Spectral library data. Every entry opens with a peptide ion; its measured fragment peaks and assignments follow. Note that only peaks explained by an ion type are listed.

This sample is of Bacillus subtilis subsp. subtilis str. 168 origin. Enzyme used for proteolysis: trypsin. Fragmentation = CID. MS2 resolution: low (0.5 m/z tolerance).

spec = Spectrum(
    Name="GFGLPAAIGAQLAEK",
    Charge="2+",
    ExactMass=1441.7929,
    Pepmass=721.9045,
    peakList=[
    (262.08,8,"b3"),
    (347.21,16,"y3"),
    (375.23,10,"b4"),
    (534.82,27,"y11 2+"),
    (591.53,8,"y12 2+"),
    (659.45,6,"y6"),
    (693.39,6,"y14 2+"),
    (829.55,11,"y8"),
    (1068.66,100,"y11")
]
)
Chance of being right: 99%

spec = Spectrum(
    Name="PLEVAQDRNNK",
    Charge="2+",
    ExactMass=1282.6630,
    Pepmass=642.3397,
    peakList=[
    (340.11,33,"b3"),
    (531.32,36,"y4"),
    (633.57,100,"precursor-H2O 2+"),
    (753.45,29,"b7"),
    (774.46,31,"y6"),
    (845.63,44,"y7"),
    (846.53,22,"y7 iso1"),
    (944.66,32,"y8"),
    (945.61,13,"y8 iso1")
]
)
Chance of being right: 98%